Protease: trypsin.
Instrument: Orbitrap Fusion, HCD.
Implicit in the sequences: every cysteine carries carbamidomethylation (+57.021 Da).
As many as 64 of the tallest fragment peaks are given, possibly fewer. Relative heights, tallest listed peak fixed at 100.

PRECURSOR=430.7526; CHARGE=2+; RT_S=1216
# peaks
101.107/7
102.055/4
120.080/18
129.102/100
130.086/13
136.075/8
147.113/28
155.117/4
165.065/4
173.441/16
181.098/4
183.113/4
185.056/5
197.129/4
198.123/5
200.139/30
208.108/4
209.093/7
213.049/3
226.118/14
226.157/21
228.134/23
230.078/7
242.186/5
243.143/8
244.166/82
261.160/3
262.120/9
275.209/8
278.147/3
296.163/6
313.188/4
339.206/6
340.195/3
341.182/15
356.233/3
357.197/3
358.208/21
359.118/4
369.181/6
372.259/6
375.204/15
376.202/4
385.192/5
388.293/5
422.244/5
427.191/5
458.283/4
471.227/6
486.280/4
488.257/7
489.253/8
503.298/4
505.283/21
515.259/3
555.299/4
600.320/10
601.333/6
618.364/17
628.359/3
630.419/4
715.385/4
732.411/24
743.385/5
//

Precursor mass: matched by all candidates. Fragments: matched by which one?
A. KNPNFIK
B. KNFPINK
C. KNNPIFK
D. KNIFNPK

Answer: D

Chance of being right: 0.99
Identified fragments:
101.11  a1
120.08  immonium F
129.10  y1-H2O
130.09  y1-NH3
147.11  y1
200.14  internal-NI-CO
226.12  b2-NH3
226.16  y2-H2O
228.13  internal-NI
243.14  b2
244.17  y2
261.16  internal-IF
262.12  internal-FN
339.21  b3-NH3
341.18  y3-NH3
356.23  b3
358.21  y3
375.20  internal-NIF
422.24  prec-NH3++
486.28  b4-NH3
488.26  y4-NH3
503.30  b4
505.28  y4
600.32  b5-NH3
601.33  y5-NH3
618.36  y5
715.39  y6-NH3
732.41  y6